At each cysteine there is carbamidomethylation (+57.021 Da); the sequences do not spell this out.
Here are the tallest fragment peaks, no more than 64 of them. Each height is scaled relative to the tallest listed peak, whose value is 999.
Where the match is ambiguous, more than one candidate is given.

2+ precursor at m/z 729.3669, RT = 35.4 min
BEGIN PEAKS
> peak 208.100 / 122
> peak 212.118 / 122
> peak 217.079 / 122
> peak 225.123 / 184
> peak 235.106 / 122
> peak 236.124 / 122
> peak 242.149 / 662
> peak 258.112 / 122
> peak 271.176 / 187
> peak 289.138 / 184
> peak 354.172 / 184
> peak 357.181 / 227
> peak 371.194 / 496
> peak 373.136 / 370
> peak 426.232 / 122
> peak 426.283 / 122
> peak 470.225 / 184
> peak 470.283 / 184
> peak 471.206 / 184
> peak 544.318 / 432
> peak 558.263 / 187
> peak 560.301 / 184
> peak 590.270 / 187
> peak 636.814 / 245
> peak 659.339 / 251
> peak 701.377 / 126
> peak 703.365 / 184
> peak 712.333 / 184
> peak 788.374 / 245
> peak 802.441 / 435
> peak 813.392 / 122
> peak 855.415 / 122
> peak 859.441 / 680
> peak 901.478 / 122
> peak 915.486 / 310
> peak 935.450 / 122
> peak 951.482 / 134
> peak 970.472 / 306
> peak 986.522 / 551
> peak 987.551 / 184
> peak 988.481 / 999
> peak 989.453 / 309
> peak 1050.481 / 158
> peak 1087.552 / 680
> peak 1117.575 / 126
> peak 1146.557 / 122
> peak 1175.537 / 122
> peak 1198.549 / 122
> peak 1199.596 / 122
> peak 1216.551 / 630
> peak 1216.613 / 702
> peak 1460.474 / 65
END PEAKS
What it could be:
* LQEVEAEDQQLR - 0.99
Molecular formula: C60H100N18O24
Theoretical neutral mass: 1456.7158 Da
Precursor mass error: +2.4 ppm
Share of listed intensity explained: 43%
Bond coverage: 6 of 11
Order not shown by the fragments: L1-Q2, A6-E7, Q9-R12
Fragment annotation: 988.48 [y8], 859.44 [y7], 1087.55 [y9], 242.15 [b2], 371.19 [b3], 544.32 [y4], 373.14 [int. EDQ], 970.47 [y8-H2O], 659.34 [y5], 357.18 [int. QEV], 271.18 [y2-NH3], 225.12 [b2-NH3], 354.17 [b3-NH3], 1198.55 [y10-H2O]

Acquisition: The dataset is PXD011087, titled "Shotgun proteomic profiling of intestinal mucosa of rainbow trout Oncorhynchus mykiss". The analysed material came from Oncorhynchus mykiss. Conditions of this sample: material: posterior intestinal mucosa; treatment: Yersinia ruckeri biotype 2 (A7959-11) bath exposure; time: 3 days post exposure; extract: FASP tryptic digest. The proteins were cleaved with trypsin. The experiment used TripleTOF 5600 as its mass spectrometer.